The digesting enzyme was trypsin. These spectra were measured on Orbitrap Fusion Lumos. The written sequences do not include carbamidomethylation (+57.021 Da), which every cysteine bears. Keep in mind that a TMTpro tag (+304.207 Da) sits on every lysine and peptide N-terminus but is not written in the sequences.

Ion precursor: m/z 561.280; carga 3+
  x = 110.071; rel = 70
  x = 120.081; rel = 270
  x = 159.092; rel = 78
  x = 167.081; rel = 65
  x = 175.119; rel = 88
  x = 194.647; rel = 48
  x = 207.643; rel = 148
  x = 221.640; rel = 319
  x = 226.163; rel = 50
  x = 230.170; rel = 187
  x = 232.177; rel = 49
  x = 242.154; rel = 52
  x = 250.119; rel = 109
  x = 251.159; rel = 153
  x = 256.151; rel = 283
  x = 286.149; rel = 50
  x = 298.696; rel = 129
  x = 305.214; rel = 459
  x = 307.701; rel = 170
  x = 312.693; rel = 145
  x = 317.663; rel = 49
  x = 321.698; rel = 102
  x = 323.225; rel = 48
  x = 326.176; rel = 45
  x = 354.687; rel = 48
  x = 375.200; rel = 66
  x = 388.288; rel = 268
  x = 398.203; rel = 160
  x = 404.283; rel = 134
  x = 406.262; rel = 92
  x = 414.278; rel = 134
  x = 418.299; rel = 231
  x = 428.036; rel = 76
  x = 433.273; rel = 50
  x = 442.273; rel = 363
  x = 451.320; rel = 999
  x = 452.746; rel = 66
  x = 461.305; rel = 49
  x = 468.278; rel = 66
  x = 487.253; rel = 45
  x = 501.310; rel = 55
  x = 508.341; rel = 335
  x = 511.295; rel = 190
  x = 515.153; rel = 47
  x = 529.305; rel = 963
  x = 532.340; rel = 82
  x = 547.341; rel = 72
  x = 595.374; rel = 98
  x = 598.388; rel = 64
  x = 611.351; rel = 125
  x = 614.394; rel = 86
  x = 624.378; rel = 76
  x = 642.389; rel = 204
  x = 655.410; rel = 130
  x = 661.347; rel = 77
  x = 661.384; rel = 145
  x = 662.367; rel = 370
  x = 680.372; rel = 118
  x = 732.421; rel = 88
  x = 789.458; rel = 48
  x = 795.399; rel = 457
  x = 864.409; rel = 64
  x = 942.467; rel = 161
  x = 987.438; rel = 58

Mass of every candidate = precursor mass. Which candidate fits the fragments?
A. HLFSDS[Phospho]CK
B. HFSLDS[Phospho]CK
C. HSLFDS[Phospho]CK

C = HSLFDS[Phospho]CK.

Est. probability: 0.99
Ion assignments:
110.071 → immonium H
120.081 → immonium F
221.640 → b(1) 2+
226.163 → y(1) 2+
256.151 → b(2)-H2O 2+
305.214 → whole tag
312.693 → b(3)-H2O 2+
321.698 → b(3) 2+
398.203 → y(4)-H3PO4 2+
414.278 → a(1)
442.273 → b(1)
451.320 → y(1)
452.746 → b(5) 2+
487.253 → b(6)-H3PO4 2+
501.310 → a(2)
511.295 → b(2)-H2O
529.305 → b(2)
611.351 → y(2)
614.394 → a(3)
624.378 → b(3)-H2O
642.389 → b(3)
680.372 → y(3)-H3PO4
789.458 → b(4)
795.399 → y(4)-H3PO4
942.467 → y(5)-H3PO4